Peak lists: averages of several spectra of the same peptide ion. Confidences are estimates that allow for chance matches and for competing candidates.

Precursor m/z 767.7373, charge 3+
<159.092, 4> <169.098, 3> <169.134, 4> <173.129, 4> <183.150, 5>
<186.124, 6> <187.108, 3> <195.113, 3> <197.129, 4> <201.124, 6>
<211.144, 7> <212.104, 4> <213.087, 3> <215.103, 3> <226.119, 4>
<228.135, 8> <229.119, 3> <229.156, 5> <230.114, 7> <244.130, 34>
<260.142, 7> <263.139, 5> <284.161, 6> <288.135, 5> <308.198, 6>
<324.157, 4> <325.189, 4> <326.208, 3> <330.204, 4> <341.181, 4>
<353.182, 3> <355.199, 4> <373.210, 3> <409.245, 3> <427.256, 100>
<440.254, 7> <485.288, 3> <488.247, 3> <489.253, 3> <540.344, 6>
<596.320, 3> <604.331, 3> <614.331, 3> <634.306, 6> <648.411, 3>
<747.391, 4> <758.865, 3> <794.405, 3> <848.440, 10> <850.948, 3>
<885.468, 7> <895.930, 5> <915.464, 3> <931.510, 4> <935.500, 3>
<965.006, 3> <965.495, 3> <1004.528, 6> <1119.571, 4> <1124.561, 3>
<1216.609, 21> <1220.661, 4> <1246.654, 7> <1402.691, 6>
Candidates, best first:
#1 LSTAVELGKWPDGVTLTEEQK: 99%
Modified residues: none
Molecular formula: C102H165N25O35
Explained intensity: 23%
Bond coverage: 11 of 20
Order taken from the database: L1-S2, T3-A4, G8-K9, P11-D12, G13-V14, T17-K21
Marked peaks: 634.306 [y5], 747.391 [y6 +L], 848.440 [y7 +T], 1004.528 [y9 +GV], 1216.609 [y11 +PD], 1402.691 [y12 +W], 794.405 [y14^2 +GK], 850.948 [y15^2 +L], 915.464 [y16^2 +E], 965.006 [y17^2 +V], 201.124 [b2 +LS], 373.210 [b4 +TA], 284.161 [b3-H2O], 355.199 [b4-H2O], 173.129 [a2], 485.288 [internal LGKW], 159.092 [immonium W], 965.495 [y17^2 M+1]

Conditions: Organism(s): Escherichia coli. Fragmentation was carried out by HCD.